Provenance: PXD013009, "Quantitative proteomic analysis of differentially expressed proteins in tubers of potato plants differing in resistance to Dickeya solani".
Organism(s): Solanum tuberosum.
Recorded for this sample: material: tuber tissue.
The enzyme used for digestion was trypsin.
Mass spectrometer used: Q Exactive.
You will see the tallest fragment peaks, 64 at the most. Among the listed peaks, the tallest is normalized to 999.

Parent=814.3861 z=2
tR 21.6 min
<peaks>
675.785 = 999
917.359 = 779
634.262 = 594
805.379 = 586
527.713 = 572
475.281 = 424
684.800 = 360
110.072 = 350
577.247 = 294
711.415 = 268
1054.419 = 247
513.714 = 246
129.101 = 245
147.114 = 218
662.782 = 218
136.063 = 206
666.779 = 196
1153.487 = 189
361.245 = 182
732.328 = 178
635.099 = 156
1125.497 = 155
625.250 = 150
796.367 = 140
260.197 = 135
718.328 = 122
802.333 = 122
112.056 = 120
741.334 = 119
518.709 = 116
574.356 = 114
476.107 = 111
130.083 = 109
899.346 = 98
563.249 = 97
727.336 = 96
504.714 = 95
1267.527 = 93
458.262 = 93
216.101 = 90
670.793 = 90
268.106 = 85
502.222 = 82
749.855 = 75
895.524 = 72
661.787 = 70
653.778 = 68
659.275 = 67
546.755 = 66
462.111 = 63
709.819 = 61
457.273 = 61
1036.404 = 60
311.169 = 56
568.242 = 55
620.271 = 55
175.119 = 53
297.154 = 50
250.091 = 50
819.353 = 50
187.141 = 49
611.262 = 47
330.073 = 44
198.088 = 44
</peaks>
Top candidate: EESRGNEDHVNTIK (near certain, 99%)
Formula: C65H106N22O27 | Monoisotopic mass: 1626.7598 Da | Intensity explained: 57% | Bond coverage: 8 of 13 | Neutral mass: 1626.758 Da
Fragment matches: 110.072 (Imm-H) | 129.101 (y1-H2O) | 147.114 (y1) | 260.197 (y2) | 361.245 (y3) | 457.273 (y4-H2O) | 458.262 (y4-NH3) | 502.222 (b4) | 518.709 (b9-H2O 2+) | 527.713 (b9 2+) | 568.242 (b10-H2O 2+) | 574.356 (y5) | 577.247 (b10 2+) | 675.785 (b12-H2O 2+) | 711.415 (y6) | 732.328 (b13-H2O 2+) | 741.334 (b13 2+) | 802.333 (b7) | 805.379 (parent-H2O 2+) | 899.346 (b8-H2O) | 917.359 (b8) | 1036.404 (b9-H2O) | 1054.419 (b9) | 1125.497 (a10) | 1153.487 (b10) | 1267.527 (b11)